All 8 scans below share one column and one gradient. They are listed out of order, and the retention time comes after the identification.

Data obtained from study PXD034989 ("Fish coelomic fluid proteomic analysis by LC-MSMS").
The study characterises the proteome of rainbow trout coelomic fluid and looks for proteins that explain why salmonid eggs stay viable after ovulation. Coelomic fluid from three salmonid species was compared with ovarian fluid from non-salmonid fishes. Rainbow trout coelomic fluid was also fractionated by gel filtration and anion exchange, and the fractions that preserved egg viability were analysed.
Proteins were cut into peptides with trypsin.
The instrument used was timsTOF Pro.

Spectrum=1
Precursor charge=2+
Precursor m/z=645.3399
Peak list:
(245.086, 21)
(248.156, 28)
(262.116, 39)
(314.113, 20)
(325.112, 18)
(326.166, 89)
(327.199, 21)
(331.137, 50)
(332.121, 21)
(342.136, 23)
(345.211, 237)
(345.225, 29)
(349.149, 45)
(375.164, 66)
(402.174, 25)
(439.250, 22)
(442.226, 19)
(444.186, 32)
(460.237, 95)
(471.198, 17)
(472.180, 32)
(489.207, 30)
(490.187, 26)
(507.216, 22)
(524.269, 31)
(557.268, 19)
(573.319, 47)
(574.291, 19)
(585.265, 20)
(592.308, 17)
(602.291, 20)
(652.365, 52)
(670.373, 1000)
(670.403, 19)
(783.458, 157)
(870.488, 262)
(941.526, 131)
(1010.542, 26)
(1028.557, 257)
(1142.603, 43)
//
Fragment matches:
y2 +TK: 248.16
y3 +P: 345.21
y4 +D: 460.24
y5 +L: 573.32
y6 +P: 670.37
y7 +I: 783.46
y8 +S: 870.49
y9 +A: 941.53
y10 +S: 1028.56
y11 +N: 1142.60
b2 +FN: 262.12
b3 +S: 349.15
b5 +AS: 507.22
y3-H2O: 327.20
y4-H2O: 442.23
y6-H2O: 652.37
y10-H2O: 1010.54
b3-H2O: 331.14
b3-NH3: 332.12
b4-H2O: 402.17
b5-H2O: 489.21
b5-NH3: 490.19
b6-H2O: 602.29
internal PLD: 326.17
internal IPLD: 439.25
internal PLDPT: 524.27
Sequence: FNSASIPLDPTK (confidence 0.99)
Eluted at 51.7 min

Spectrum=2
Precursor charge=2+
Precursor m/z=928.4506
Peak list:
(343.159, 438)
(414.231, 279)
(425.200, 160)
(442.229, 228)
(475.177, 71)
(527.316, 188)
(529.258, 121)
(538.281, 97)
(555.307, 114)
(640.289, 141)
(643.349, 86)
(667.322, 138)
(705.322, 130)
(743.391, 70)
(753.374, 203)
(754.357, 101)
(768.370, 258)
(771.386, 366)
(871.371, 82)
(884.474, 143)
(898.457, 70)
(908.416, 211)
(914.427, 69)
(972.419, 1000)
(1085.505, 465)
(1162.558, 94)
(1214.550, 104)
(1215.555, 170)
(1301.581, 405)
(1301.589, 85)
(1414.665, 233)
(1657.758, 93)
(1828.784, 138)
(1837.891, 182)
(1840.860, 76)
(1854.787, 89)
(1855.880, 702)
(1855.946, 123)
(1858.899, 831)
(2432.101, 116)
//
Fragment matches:
y5: 667.32
y6 +T: 768.37
y8 +GM[Oxidation]: 972.42
y9 +I: 1085.51
y10 +E: 1214.55
y11 +S: 1301.59
y12 +L: 1414.67
b3 +LND: 343.16
b4 +V: 442.23
b5 +L: 555.31
b7 +SE: 771.39
b8 +I: 884.47
b4-NH3: 425.20
b5-NH3: 538.28
b7-H2O: 753.37
b7-NH3: 754.36
a4: 414.23
a5: 527.32
a7: 743.39
p: 1855.88
Sequence: LNDVLSEIGM[Oxidation]TDMFVR (confidence 0.99)
Eluted at 85.0 min

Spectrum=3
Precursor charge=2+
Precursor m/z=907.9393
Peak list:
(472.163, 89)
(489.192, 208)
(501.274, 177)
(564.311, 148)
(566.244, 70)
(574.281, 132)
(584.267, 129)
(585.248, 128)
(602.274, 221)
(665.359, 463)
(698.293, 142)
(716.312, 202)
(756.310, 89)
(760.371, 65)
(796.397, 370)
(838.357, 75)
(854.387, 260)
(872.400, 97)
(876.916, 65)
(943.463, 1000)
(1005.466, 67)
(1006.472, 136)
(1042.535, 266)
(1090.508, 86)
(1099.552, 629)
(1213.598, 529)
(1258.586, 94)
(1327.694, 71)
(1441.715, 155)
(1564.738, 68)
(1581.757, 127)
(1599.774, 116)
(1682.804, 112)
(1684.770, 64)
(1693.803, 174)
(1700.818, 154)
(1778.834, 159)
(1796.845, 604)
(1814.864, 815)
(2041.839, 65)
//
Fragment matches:
y4: 564.31
y5 +T: 665.36
y6 +M: 796.40
y7 +F: 943.46
y8 +V: 1042.54
y9 +G: 1099.55
y10 +N: 1213.60
y12 +DL: 1441.72
y14 +GT: 1599.77
y15 +T: 1700.82
b5: 489.19
b6 +L: 602.27
b7 +N: 716.31
b9 +GV: 872.40
y14-H2O: 1581.76
y15-H2O: 1682.80
b5-NH3: 472.16
b6-H2O: 584.27
b6-NH3: 585.25
b8-NH3: 756.31
b9-H2O: 854.39
a6: 574.28
p: 1814.86
Sequence: NTGTDLNGVFMTFLER (confidence 0.99)
Eluted at 91.6 min

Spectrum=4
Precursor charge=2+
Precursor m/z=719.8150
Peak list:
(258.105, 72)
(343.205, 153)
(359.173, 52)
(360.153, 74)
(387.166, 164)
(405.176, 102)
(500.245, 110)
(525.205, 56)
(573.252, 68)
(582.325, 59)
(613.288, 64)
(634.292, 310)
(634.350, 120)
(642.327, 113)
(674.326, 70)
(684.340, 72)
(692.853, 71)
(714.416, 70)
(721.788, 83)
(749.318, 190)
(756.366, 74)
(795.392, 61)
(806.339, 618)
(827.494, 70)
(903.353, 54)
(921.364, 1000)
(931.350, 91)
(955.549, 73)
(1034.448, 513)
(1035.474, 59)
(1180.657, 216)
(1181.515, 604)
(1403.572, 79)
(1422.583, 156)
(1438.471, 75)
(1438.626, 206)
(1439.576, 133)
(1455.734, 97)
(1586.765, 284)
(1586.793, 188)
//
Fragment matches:
y5: 634.29
y6 +D: 749.32
y7 +G: 806.34
y8 +D: 921.36
y9 +L: 1034.45
y10 +F: 1181.52
b2 +EQ: 258.11
b3 +F: 405.18
y8-H2O: 903.35
b3-H2O: 387.17
b4-H2O: 500.25
Sequence: EQFLDGDGWESR (confidence 0.99)
Another precursor seems to contribute: ATSPQQIEVTLPR, 2+, precursor 720.39. Ions: b6 613.29, y7 827.49, y8 955.55, y10 1180.66
Eluted at 53.5 min

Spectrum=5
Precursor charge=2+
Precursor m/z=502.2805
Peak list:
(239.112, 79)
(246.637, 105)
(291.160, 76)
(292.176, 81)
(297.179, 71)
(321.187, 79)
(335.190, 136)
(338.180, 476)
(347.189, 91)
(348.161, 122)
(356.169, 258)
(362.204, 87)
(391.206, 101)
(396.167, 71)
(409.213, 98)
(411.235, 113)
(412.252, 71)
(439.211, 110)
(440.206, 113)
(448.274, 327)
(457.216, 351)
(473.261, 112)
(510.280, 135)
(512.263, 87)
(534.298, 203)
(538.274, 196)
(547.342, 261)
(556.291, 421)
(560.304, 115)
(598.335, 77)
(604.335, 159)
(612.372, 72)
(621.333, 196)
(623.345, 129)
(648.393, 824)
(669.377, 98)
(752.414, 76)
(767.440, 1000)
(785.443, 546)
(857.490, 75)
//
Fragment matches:
y3 +TSK: 335.19
y4 +I: 448.27
y5 +V: 547.34
y6 +T: 648.39
y7 +H: 785.44
b3 +FAH: 356.17
b4 +T: 457.22
b5 +V: 556.29
y7-H2O: 767.44
b4-H2O: 439.21
b5-H2O: 538.27
internal HT: 239.11
internal HTV: 338.18
Sequence: FAHTVITSK (confidence 0.99)
Eluted at 11.1 min

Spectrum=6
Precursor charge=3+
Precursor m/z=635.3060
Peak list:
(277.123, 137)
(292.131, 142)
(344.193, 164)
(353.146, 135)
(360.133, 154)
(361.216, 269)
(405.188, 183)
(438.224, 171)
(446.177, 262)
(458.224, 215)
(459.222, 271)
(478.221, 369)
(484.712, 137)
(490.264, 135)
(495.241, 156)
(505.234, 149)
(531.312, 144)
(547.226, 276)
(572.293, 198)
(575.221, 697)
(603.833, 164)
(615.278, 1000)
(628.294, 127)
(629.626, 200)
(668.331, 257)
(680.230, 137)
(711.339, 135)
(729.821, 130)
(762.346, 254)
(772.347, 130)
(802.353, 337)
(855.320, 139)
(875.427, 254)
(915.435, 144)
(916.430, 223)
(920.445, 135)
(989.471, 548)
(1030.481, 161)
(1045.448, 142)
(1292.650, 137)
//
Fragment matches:
y4: 478.22
y5 +H: 615.28
y6 +F: 762.35
y7 +I: 875.43
y7 2+: 438.22
y8 +N: 989.47
y8 2+: 495.24
b3 +REC[Carbamidomethyl]: 446.18
b4 +E: 575.22
b6 +LN: 802.35
b7 +I: 915.44
b7 2+: 458.22
a4: 547.23
p-NH3 3+: 629.63
Sequence: REC[Carbamidomethyl]ELNINIFHTSDR (confidence 0.99)
Eluted at 50.4 min

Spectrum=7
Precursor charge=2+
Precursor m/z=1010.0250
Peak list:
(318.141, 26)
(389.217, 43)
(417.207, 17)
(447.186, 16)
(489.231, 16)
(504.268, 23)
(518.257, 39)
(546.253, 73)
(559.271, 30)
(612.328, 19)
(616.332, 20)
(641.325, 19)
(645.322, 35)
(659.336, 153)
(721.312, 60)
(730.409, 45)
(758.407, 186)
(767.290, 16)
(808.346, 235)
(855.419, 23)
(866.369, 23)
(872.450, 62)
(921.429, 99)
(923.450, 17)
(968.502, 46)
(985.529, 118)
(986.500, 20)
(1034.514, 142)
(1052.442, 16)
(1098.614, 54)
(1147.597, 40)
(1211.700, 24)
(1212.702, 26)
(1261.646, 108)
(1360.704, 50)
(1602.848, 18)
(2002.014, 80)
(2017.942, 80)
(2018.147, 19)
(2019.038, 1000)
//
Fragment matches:
y4: 504.27
y6 +C[Carbamidomethyl]G: 721.31
y7 +S: 808.35
y8 +L: 921.43
y9 +L: 1034.51
y10 +I: 1147.60
y11 +N: 1261.65
y12 +V: 1360.70
y14 +EL: 1602.85
b3 +GPY: 318.14
b4 +V: 417.21
b5 +E: 546.25
b6 +L: 659.34
b7 +V: 758.41
b8 +N: 872.45
b9 +I: 985.53
b10 +L: 1098.61
b11 +L: 1211.70
b6-H2O: 641.33
b8-NH3: 855.42
b9-NH3: 968.50
a4: 389.22
a5: 518.26
a7: 730.41
p: 2019.04
internal PYVE: 489.23
b11 M+1: 1212.70
Sequence: GPYVELVNILLSC[Carbamidomethyl]GEEVK (confidence 0.99)
Eluted at 96.0 min

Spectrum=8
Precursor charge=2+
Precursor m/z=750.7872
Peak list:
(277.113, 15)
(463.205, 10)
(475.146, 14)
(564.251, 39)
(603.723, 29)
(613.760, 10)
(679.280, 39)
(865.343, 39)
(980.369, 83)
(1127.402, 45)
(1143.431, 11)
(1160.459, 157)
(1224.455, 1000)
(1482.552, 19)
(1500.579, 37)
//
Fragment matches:
y3 +C[Carbamidomethyl]QR: 463.21
y4 +T: 564.25
y5 +D: 679.28
y7 +DA: 865.34
y8 +D: 980.37
y9 +M[Oxidation]: 1127.40
y10 +P: 1224.46
b2 +FE: 277.11
y10-CH4SO: 1160.46
y10-H2O 2+: 603.72
internal PM[Oxidation]DD: 475.15
Sequence: FEPM[Oxidation]DDADTC[Carbamidomethyl]QR (confidence 0.99)
Eluted at 18.6 min